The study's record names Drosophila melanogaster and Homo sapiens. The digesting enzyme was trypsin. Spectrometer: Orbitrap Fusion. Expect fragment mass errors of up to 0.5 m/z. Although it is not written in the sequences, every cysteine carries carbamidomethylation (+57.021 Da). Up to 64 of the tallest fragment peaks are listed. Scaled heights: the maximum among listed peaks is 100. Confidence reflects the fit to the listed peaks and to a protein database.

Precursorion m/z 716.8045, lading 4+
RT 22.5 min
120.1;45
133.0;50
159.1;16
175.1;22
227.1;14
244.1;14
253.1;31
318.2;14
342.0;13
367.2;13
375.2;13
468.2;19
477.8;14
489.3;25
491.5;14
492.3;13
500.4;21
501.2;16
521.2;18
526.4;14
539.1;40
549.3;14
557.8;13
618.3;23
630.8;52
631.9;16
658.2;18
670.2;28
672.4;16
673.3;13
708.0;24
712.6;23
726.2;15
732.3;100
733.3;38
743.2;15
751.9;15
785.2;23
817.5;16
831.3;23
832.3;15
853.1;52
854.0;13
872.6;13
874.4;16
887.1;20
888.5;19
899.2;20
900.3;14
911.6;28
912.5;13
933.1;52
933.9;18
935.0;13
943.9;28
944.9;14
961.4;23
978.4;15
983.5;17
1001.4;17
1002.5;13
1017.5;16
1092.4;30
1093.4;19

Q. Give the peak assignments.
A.
| m/z | ion |
|---|---|
| 120.1 | Imm-F |
| 175.1 | y1 |
| 253.1 | b2 |
| 367.2 | b3 |
| 375.2 | y3 |
| 468.2 | b4 |
| 489.3 | y4 |
| 521.2 | b5-H2O |
| 539.1 | b5 |
| 618.3 | y5 |
| 670.2 | b6 |
| 712.6 | precursor-H2O++++ |
| 732.3 | y6 |
| 733.3 | y6 13C |
| 751.9 | y12++ |
| 785.2 | b7 |
| 817.5 | y13++ |
| 831.3 | y7 |
| 832.3 | y7 13C |
| 853.1 | y14++ |
| 899.2 | b8 |
| 900.3 | b8 13C |
| 933.1 | y15++ |
| 943.9 | b16++ |
| 961.4 | y8-NH3 |
| 978.4 | y8 |
| 983.5 | y16++ |
| 1017.5 | b17++ |
| 1092.4 | y9 |
| 1093.4 | y9 13C |

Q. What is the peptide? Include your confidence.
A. DHNTAMDNTCAMCHINFVNENSLR
Conf.: 0.99

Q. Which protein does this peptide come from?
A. LD15904p (pzg, Q9VP57, Drosophila melanogaster), residues 288 to 311.

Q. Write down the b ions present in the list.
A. b2, b3, b4, b5, b6, b7, b8, b16 and b17.

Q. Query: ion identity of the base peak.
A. m/z 732.3: y6, the last 6 residues (NENSLR), charge 1+.

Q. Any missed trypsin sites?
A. No missed cleavages.